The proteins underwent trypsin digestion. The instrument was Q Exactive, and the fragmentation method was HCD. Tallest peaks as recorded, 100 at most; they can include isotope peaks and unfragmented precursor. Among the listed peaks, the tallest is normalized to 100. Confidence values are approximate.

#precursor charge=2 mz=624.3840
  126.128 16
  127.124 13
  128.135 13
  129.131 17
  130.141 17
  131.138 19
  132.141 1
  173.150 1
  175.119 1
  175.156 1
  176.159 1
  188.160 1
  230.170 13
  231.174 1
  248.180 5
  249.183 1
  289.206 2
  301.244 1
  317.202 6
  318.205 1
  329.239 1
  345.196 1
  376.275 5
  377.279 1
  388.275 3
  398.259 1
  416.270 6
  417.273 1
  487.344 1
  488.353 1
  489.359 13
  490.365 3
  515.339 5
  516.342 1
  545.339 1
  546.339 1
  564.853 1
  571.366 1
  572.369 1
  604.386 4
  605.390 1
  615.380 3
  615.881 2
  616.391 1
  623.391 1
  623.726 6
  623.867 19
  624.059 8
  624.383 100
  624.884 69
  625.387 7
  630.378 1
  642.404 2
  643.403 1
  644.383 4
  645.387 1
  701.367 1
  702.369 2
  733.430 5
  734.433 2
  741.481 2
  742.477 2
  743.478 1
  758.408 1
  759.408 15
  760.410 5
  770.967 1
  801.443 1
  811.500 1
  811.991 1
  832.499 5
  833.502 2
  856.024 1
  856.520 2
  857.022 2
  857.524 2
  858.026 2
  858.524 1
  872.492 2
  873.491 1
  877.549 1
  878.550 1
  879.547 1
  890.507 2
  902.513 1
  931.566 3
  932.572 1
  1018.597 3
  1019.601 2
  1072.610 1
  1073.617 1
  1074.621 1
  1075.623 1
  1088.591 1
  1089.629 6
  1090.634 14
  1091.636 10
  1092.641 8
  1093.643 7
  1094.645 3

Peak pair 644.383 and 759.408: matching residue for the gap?
Peak-to-peak difference 115.025; matches aspartate (D), residue mass 115.027.

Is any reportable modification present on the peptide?
Yes, the following: a TMT 6/10/11-plex tag on the N-terminus and a TMT 6/10/11-plex tag on K7.

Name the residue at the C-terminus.
It is lysine (K).

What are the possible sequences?
[+229.1629]-SVVEDLK[+229.1629] [0.99]

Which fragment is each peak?
126.128 (tag reporter), 127.124 (tag reporter), 128.135 (tag reporter), 129.131 (tag reporter), 130.141 (tag reporter), 131.138 (tag reporter), 132.141 (tag reporter+i), 230.170 (whole tag), 231.174 (whole tag+i), 289.206 (a1), 317.202 (b1), 318.205 (b1+i), 376.275 (y1), 377.279 (y1+i), 388.275 (a2), 398.259 (b2-18), 416.270 (b2), 417.273 (b2+i), 487.344 (a3), 489.359 (y2), 490.365 (y2+i), 515.339 (b3), 516.342 (b3+i), 604.386 (y3), 605.390 (y3+i), 615.380 (precursor-18^2), 615.881 (precursor-18^2+i), 616.391 (a4), 624.383 (precursor^2), 624.884 (precursor^2+i), 625.387 (precursor^2+2i), 644.383 (b4), 645.387 (b4+i), 733.430 (y4), 734.433 (y4+i), 759.408 (b5), 760.410 (b5+i), 832.499 (y5), 833.502 (y5+i), 872.492 (b6), 873.491 (b6+i), 931.566 (y6), 932.572 (y6+i)

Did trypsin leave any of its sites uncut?
No.